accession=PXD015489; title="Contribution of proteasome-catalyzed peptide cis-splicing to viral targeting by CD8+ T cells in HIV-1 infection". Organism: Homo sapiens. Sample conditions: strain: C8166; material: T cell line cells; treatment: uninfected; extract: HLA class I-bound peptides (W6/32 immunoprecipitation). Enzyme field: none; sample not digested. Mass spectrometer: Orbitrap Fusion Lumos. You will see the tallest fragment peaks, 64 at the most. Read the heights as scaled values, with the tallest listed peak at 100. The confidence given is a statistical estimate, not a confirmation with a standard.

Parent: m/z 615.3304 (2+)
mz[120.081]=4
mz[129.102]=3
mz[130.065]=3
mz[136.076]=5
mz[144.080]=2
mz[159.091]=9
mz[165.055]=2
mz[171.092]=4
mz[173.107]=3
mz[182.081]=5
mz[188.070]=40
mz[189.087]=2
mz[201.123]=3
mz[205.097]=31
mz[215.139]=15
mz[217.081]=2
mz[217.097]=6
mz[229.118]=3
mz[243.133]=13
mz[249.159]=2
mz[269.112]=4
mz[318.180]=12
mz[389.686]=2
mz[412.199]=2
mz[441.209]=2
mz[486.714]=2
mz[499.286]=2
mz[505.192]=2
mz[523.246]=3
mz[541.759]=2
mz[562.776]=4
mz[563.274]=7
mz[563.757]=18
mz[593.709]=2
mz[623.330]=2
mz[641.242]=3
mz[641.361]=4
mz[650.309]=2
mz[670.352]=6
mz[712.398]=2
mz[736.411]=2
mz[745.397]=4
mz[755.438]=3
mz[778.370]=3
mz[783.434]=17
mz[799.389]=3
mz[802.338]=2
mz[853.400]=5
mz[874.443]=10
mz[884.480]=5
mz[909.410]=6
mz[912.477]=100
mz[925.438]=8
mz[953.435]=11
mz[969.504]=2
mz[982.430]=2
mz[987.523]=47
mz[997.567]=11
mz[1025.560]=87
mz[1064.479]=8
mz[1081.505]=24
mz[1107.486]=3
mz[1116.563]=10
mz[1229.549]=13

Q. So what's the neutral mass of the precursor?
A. Using (m/z − 1.00728) × 2, the mass is 1228.646 Da.

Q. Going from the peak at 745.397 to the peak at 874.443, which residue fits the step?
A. Taking the difference yields 129.046, in agreement with glutamate (E), residue mass 129.043.

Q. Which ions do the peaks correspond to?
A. 205.097 = y1, 318.180 = y2, 745.397 = y6, 874.443 = y7, 987.523 = y8, 1116.563 = y9, 243.133 = b2, 641.361 = b5, 712.398 = b6, 783.434 = b7, 912.477 = b8, 1025.560 = b9, 969.504 = y8-H2O, 215.139 = a2, 755.438 = a7, 884.480 = a8, 997.567 = a9, 159.091 = imm. W

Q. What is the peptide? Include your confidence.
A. LELERAAELW
Probability correct: 99%

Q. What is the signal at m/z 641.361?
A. The annotation at m/z 641.361 is b5, which stands for the first 5 residues (LELER), charge 1+.

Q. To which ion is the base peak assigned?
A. Peak at m/z 912.477, assigned b8: the first 8 residues (LELERAAE), charge 1+.

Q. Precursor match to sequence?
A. The mass error is +0.9 ppm, as the calculated m/z is 615.3299.